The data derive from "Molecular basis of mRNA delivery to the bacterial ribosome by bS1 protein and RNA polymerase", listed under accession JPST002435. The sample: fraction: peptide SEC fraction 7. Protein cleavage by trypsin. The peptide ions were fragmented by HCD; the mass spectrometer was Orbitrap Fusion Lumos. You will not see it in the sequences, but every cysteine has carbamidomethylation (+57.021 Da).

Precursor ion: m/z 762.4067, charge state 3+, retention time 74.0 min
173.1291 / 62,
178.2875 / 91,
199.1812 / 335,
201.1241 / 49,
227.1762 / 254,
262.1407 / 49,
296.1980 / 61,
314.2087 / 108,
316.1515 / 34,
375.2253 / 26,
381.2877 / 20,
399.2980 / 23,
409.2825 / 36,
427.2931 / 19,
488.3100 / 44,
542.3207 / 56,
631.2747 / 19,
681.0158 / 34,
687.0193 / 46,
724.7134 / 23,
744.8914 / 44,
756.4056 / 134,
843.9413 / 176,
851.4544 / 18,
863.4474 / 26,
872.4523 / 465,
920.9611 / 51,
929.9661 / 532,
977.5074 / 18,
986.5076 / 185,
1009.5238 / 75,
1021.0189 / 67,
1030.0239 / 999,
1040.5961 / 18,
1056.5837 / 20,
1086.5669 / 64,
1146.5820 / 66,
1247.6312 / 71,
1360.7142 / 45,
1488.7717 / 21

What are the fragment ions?
- int(LS-CO), 173.1291
- a2, 199.1812
- int(LS), 201.1241
- b2, 227.1762
- y2, 262.1407
- b3-H2O, 296.1980
- b3, 314.2087
- int(SLD), 316.1515
- y3, 375.2253
- a4, 399.2980
- b4-H2O, 409.2825
- b4, 427.2931
- y4, 488.3100
- b5, 542.3207
- y20(3+), 687.0193
- y21(3+), 724.7134
- y14(2+), 744.8914
- precursor-H2O(3+), 756.4056
- y16(2+), 843.9413
- y7, 851.4544
- y17-H2O(2+), 863.4474
- y17(2+), 872.4523
- y18-H2O(2+), 920.9611
- y18(2+), 929.9661
- y19-H2O(2+), 977.5074
- y19(2+), 986.5076
- y9, 1009.5238
- y20-H2O(2+), 1021.0189
- y20(2+), 1030.0239
- y21(2+), 1086.5669
- y10, 1146.5820
- y11, 1247.6312
- y12, 1360.7142
- y14, 1488.7717

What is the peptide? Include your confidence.
1. LLSLDGPTGALTHGTFTDLLDK - 99%